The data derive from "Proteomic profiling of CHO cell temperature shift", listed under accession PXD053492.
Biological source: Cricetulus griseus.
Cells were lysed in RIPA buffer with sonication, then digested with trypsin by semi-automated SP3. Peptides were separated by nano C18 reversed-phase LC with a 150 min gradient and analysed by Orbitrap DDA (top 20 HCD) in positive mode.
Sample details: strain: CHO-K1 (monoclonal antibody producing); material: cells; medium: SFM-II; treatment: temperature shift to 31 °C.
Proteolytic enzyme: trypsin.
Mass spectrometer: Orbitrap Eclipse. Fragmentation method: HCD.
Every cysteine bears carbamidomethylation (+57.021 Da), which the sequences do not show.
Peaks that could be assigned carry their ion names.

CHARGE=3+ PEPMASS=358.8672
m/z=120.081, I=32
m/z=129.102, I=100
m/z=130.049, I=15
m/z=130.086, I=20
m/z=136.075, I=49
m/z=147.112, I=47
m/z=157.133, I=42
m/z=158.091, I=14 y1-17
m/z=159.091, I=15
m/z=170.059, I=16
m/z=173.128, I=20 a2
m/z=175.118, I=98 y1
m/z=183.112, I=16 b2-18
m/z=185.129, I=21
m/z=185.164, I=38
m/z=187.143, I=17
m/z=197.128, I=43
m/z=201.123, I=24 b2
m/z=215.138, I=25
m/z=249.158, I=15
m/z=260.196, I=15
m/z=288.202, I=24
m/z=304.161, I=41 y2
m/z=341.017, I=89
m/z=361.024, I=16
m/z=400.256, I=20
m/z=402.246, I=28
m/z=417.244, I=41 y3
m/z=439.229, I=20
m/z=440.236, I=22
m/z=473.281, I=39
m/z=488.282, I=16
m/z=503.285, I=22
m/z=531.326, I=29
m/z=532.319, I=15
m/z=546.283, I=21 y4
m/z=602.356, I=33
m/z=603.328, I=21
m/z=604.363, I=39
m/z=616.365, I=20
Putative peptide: TVDLVELER at M+1
Probability correct: 80%
Also possible: other (20%)
Observed mass: 1073.580 Da (M+1 peak)